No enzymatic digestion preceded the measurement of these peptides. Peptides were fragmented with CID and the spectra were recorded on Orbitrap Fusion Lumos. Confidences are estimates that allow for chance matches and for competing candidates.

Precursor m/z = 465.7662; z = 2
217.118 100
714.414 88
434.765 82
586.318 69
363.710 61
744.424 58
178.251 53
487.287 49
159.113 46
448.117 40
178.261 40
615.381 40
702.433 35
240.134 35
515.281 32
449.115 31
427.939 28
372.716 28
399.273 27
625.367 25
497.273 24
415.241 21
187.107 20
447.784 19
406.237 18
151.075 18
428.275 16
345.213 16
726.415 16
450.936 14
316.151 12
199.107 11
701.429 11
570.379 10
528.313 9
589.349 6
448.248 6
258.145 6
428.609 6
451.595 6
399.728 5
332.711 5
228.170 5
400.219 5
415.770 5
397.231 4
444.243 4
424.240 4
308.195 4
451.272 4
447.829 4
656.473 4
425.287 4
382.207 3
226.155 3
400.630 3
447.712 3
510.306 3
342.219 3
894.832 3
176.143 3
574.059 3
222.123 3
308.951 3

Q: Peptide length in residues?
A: Residue count: 9.

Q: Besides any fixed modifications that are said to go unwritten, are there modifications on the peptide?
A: None.

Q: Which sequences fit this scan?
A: SVEKAAKPT
Est. probability: 99%

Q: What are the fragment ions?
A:
a2+: 159.11
b2+: 187.11
y2-H2O+: 199.11
y2+: 217.12
int KP: 226.16
b5++: 258.15
y6++: 308.20
b3+: 316.15
y3+: 345.21
y7-H2O++: 363.71
y7++: 372.72
b8-H2O++: 397.23
int KAAK: 399.27
int EKAA: 400.22
b8++: 406.24
b4+: 444.24
y5+: 487.29
b5-H2O+: 497.27
b5+: 515.28
b6+: 586.32
y6+: 615.38
b7+: 714.41
y7-H2O+: 726.42
y7+: 744.42